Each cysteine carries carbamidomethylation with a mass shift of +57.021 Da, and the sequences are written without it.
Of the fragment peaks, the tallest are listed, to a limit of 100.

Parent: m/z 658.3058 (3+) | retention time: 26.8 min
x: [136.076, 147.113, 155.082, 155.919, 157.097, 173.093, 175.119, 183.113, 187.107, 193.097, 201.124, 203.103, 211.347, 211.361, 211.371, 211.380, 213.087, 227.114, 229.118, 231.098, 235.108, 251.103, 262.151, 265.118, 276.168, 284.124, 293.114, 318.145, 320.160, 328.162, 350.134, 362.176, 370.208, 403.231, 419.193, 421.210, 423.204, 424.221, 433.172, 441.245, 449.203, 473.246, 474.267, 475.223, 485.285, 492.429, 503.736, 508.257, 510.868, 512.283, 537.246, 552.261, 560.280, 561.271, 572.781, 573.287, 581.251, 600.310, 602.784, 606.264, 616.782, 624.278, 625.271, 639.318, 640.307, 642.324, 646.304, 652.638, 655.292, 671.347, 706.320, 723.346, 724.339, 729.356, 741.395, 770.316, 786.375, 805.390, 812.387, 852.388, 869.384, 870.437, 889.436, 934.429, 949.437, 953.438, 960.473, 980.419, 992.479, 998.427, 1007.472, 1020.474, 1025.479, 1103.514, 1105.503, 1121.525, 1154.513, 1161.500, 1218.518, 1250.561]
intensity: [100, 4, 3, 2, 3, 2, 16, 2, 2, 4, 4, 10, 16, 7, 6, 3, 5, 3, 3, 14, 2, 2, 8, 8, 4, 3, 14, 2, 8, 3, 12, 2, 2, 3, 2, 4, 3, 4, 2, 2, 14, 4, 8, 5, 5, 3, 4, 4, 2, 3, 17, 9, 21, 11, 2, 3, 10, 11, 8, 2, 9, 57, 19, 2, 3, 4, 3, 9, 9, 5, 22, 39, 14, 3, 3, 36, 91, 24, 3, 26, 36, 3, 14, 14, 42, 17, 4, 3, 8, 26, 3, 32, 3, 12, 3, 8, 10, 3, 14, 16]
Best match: SRIQDADYATEVSNM[Oxidation]TR
Confidence: confident
Formula: C79H129N25O32S | Monoisotopic mass: 1971.8956 Da | Matched intensity: 63% | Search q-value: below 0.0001 | Protein match: Flagellin (fliC, Q0JYN2) | Protein's organism: Cupriavidus necator | Precursor neutral mass: 1971.896 Da
Peak labels: 136.076 (imm Y) | 155.082 (int. AT-H2O) | 173.093 (int. AT) | 175.119 (y1) | 187.107 (int. VS) | 201.124 (int. EV-CO) | 203.103 (int. TE-CO) | 213.087 (int. TE-H2O) | 227.114 (b2-NH3) | 229.118 (int. EV) | 231.098 (int. TE) | 235.108 (int. YA) | 276.168 (y2) | 350.134 (int. ADY) | 362.176 (y6^2) | 423.204 (y3) | 473.246 (y4-CH4SO) | 475.223 (b8^2) | 485.285 (b4) | 503.736 (y9-H2O^2) | 537.246 (y4) | 552.261 (b10-H2O^2) | 560.280 (y5-CH4SO) | 561.271 (b10^2) | 600.310 (b5) | 606.264 (y5-H2O) | 616.782 (b11-H2O^2) | 624.278 (y5) | 671.347 (b6) | 706.320 (y6-NH3) | 723.346 (y6) | 786.375 (b7) | 852.388 (y7) | 889.436 (y8-CH4SO) | 934.429 (y16-H2O^2) | 949.437 (b8) | 953.438 (y8) | 960.473 (y9-CH4SO) | 992.479 (a9) | 1020.474 (b9) | 1103.514 (b10-H2O) | 1121.525 (b10) | 1250.561 (b11)

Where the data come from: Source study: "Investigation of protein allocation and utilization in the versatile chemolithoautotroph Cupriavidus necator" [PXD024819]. Taxonomy: Cupriavidus necator H16. Conditions of this sample: strain: H16 (DSM 428); genome: GCA_000009285.2; material: whole cells; setting: chemostat steady state; medium: minimal medium, ammonium limitation (fructose carbon source); dilution rate: 0.20 per hour. Digestion was done with trypsin. Spectra were recorded on Q Exactive HF using HCD fragmentation.